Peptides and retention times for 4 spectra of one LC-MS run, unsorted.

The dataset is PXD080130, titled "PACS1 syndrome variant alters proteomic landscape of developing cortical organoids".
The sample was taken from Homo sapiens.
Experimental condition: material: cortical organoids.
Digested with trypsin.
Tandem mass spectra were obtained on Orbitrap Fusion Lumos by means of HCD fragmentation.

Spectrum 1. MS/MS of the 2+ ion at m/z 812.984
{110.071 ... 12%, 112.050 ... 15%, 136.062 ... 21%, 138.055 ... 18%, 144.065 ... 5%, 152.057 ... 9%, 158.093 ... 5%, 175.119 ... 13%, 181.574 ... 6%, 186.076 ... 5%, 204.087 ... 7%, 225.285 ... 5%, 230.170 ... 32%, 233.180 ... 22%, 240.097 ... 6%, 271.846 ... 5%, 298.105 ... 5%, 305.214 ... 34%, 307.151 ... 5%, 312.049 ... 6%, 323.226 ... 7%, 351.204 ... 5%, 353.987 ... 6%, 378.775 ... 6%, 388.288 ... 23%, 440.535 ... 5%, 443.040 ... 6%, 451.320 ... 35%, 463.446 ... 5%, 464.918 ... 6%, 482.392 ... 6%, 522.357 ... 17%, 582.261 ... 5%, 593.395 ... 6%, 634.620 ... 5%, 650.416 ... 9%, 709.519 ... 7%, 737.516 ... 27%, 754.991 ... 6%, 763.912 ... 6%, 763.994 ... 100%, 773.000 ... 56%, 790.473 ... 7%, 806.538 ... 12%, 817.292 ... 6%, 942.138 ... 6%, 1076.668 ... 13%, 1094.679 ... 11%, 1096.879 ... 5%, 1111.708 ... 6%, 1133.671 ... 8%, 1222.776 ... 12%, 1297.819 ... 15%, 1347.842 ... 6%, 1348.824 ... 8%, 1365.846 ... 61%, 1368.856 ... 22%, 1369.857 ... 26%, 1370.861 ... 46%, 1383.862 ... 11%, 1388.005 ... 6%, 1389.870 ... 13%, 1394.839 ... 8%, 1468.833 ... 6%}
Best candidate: [+304.2071]-K[+304.2071]S[+79.9663]AGAAK[+304.2071], probability 99%
Assigned peaks: 451.32: y1; 522.36: y2; 593.40: y3; 650.42: y4; 737.52: b1; 790.47: y6-H3PO4; 806.54: b2-H3PO4; 1076.67: b6-H3PO4; 709.52: a1; 763.99: p-H3PO4^2+; 305.21: cleaved tag
tR = 42.4 min

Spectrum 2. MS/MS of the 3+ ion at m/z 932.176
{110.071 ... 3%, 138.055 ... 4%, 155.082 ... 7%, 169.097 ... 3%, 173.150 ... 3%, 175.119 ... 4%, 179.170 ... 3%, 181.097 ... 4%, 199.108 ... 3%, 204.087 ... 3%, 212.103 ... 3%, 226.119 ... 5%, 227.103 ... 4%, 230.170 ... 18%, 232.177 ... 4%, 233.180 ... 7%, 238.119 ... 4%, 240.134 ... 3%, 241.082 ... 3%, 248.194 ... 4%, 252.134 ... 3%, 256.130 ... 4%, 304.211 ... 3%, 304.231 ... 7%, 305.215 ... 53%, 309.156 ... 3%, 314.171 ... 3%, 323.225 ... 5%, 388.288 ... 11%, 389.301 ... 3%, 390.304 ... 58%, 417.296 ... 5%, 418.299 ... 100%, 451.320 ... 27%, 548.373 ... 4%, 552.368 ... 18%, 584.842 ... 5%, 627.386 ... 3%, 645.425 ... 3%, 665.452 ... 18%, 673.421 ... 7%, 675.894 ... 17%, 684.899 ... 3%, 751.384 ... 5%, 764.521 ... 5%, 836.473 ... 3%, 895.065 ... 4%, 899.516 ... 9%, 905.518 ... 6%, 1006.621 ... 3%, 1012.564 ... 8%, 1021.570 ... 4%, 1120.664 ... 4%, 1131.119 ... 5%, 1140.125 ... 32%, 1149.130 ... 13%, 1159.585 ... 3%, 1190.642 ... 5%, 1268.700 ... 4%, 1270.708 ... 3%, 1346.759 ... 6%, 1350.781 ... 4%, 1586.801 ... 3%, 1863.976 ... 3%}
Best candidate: [+304.2071]-IPGTPGAGGRLS[+79.9663]PENNQVLTK[+304.2071], probability 99%
Assigned peaks: 451.32: y1; 552.37: y2; 665.45: y3; 764.52: y4; 1006.62: y6; 1120.66: y7; 1346.76: y9; 418.30: b1; 673.42: b4; 584.84: b10^2+; 1140.13: y20-H3PO4^2+; 1350.78: b12-H3PO4; 675.89: b12-H3PO4^2+; 390.30: a1; 645.43: a4; 899.52: p-H3PO4^3+; 155.08: int. PG; 181.10: int. TP-H2O; 199.11: int. TP; 226.12: int. PGA; 227.10: int. PE; 238.12: int. PGT-H2O; 256.13: int. PGT; 305.22: cleaved tag
tR = 99.8 min

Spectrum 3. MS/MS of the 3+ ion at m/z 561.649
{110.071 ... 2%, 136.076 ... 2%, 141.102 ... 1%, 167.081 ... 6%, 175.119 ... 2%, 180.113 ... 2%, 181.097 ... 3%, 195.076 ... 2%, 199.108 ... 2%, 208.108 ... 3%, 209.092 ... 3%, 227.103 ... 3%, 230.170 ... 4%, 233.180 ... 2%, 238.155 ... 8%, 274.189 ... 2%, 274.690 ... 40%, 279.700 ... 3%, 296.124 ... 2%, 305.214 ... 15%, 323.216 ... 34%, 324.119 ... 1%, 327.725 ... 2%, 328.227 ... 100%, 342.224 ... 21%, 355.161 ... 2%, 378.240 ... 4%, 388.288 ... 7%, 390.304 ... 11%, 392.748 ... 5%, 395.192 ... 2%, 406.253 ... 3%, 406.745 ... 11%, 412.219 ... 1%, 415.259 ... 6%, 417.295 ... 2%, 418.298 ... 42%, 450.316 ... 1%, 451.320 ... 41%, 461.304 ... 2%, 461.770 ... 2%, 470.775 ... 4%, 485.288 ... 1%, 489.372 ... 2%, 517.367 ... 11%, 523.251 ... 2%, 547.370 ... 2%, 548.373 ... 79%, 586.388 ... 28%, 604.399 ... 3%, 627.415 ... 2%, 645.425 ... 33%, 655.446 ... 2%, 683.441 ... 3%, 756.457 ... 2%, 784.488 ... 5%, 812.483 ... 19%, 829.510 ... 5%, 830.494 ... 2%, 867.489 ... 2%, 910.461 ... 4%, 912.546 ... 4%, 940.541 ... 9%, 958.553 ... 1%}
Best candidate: [+304.2071]-LVS[+79.9663]PEQPPK[+304.2071], probability 99%
Assigned peaks: 451.32: y1; 548.37: y2; 274.69: y2^2+; 645.43: y3; 323.22: y3^2+; 418.30: b1; 517.37: b2; 910.46: b5; 627.42: y3-H2O; 756.46: y4-NH3; 586.39: b3-H3PO4; 683.44: b4-H3PO4; 812.48: b5-H3PO4; 940.54: b6-H3PO4; 390.30: a1; 489.37: a2; 199.11: int. PE-CO; 209.09: int. PE-H2O; 227.10: int. PE; 355.16: int. PEQ; 305.21: cleaved tag
tR = 88.9 min

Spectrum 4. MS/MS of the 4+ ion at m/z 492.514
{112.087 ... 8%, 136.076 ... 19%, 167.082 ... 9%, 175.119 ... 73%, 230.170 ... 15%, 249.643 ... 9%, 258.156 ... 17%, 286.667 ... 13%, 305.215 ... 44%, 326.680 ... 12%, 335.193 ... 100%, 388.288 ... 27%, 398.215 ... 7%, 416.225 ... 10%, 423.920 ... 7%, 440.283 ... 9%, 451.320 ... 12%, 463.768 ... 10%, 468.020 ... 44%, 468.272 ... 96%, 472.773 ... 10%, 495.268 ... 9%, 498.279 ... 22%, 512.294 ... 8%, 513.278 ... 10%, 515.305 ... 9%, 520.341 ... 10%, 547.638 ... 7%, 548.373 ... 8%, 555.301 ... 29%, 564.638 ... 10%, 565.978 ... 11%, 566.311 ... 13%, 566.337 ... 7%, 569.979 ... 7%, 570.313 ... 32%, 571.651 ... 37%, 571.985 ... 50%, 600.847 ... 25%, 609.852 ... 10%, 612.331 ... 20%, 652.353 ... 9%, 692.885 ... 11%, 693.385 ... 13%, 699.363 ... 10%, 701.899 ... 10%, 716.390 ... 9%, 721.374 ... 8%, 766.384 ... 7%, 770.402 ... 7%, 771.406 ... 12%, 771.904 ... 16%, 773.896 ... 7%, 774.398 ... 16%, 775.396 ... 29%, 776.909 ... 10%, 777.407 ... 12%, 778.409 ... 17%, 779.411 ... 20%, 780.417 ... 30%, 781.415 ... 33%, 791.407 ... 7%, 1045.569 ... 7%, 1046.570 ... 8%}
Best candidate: [+304.2071]-YSGSK[+304.2071]S[+79.9663]PGPSRR, probability 99%
Assigned peaks: 175.12: y1; 515.31: y4; 258.16: y4^2+; 286.67: y5^2+; 335.19: y6^2+; 612.33: b3; 699.36: b4; 566.34: b5^2+; 775.40: b9^2+; 498.28: y4-NH3; 249.64: y4-NH3^2+; 652.35: y6-NH3; 326.68: y6-NH3^2+; 600.85: b6-H3PO4^2+; 440.28: a1; 468.02: p-H3PO4^4+; 398.22: int. GPSR; 495.27: int. PGPSR; 520.34: int. SK[+304.2071]; 112.09: immonium R-NH3; 136.08: immonium Y; 305.22: cleaved tag; 468.27: p-H3PO4^4+ iso1
tR = 28.5 min